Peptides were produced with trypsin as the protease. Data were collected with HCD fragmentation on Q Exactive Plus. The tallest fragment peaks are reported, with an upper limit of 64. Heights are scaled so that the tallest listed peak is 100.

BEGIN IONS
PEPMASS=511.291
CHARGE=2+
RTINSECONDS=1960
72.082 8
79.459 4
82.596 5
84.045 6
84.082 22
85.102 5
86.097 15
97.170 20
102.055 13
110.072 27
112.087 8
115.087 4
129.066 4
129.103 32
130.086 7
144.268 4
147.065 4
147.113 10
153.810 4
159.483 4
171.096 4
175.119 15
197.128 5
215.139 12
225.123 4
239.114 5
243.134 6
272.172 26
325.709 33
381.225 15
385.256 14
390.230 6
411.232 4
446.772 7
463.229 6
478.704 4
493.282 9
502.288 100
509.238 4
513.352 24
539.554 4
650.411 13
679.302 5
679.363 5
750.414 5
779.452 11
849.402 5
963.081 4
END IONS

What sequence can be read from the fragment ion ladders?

The uncharged mass of the precursor at m/z 511.291 (2+) is 1020.567 Da.

From a start of water plus a proton (19.018), the y ions read from the C-terminal end:
y1 175.119: +156.101 = R
y2 272.172: +97.053 = P
y3 385.256: +113.084 = L/I
y4 513.352: +128.096 = K
y5 650.411: +137.059 = H
y6 779.452: +129.041 = E
Subtract the last y ion from the whole peptide (MH+): 242.12 = tentatively E + L/I, or K + N, order unknown

b series (read from the N-terminus; start 1.007, a proton):
b2 243.134: +242.127 = tentatively E + L/I, or K + N, order unknown
b4 509.238: +266.104 = tentatively E + H, order unknown
b6 750.414: +241.176 = tentatively K + L/I, order unknown
Mass difference, last b ion to MH+ minus H2O: 253.15 = tentatively P + R, order unknown

Putting the steps together: {242.127}EHKLPR. This is not a full sequence. Each L may be isoleucine.

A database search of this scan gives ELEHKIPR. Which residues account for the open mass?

- EL: calculated 242.127, observed 242.127
Peptide mass: 1020.572 Da (calculated).

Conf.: near certain, 99%
Annotated peaks:
84.045 imm(E-H2O)
84.082 imm(K-NH3)
86.097 imm(L/I)
102.055 a(1)
110.072 imm(H)
112.087 imm(R-NH3)
175.119 y(1)
215.139 a(2)
225.123 b(2)-H2O
243.134 b(2)
272.172 y(2)
325.709 y(5)++
381.225 y(6)-H2O++
385.256 y(3)
390.230 y(6)++
446.772 y(7)++
502.288 precursor-H2O++
509.238 b(4)
513.352 y(4)
650.411 y(5)
750.414 b(6)
779.452 y(6)